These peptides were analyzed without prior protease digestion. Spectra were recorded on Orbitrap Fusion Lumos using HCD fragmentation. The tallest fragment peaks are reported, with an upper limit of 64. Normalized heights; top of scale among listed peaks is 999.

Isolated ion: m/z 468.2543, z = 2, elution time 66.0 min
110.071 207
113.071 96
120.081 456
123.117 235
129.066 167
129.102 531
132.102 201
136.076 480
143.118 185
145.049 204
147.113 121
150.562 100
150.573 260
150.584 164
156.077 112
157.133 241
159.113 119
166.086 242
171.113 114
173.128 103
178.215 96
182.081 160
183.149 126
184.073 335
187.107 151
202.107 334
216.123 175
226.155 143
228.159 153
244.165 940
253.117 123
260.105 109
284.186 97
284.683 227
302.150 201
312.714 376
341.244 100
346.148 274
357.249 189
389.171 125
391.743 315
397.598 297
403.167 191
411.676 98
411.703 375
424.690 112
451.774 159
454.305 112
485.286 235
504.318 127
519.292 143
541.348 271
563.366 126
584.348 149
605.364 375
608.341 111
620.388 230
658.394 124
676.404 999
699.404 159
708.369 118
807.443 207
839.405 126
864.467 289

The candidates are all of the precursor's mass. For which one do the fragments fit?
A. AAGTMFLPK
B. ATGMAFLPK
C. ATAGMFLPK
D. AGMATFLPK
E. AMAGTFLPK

AGMATFLPK, labeled D. How many b and y ions does each candidate match? 5 for A, 5 for B, 5 for C, 10 for D and 6 for E.

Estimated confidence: 99%
Peak annotations:
- 676.404: y6
- 244.165: y2
- 129.102: y1-18
- 120.081: immonium F
- 605.364: y5
- 864.467: y8
- 807.443: y7
- 357.249: y3
- 129.066: b2
- 226.155: y2-18
- 504.318: y4
- 658.394: y6-18
- 147.113: y1
- 260.105: b3